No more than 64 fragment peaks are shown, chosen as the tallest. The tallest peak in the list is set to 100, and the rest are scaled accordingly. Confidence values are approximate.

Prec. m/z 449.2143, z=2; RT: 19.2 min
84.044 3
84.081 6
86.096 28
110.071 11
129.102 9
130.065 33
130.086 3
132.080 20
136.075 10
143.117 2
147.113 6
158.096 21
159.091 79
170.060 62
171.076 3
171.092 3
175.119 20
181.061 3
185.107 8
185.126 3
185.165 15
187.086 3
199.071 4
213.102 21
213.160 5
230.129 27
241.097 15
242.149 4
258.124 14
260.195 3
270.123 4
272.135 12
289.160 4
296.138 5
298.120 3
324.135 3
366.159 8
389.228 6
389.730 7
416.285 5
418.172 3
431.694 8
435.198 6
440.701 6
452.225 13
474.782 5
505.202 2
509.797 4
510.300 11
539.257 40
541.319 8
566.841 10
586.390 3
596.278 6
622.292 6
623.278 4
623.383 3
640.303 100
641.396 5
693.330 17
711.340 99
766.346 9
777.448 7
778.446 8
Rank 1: WATSYNR (99%)
Calculated monoisotopic mass: 896.4141 Da
Share of listed intensity explained: 52%
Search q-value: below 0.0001
Source protein: Uncharacterized protein (TGME49_217680, S8EUV4)
Position in protein: 1461-1467
Taxon: Toxoplasma gondii
Neutral mass: 896.414 Da
Stretches of unproven order: none
Marked peaks: 136.075 [Y immonium] | 159.091 [W immonium] | 175.119 [y1] | 230.129 [a2] | 258.124 [b2] | 272.135 [y2-NH3] | 289.160 [y2] | 435.198 [y3-NH3] | 440.701 [precursor-NH3^2] | 452.225 [y3] | 539.257 [y4] | 622.292 [y5-H2O] | 623.278 [y5-NH3] | 640.303 [y5] | 693.330 [y6-H2O] | 711.340 [y6]

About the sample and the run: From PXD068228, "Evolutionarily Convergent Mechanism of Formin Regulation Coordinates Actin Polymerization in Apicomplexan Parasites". Origin (species): Toxoplasma gondii ME49. The peptides result from digestion with trypsin. Acquisition instrument: Orbitrap Eclipse.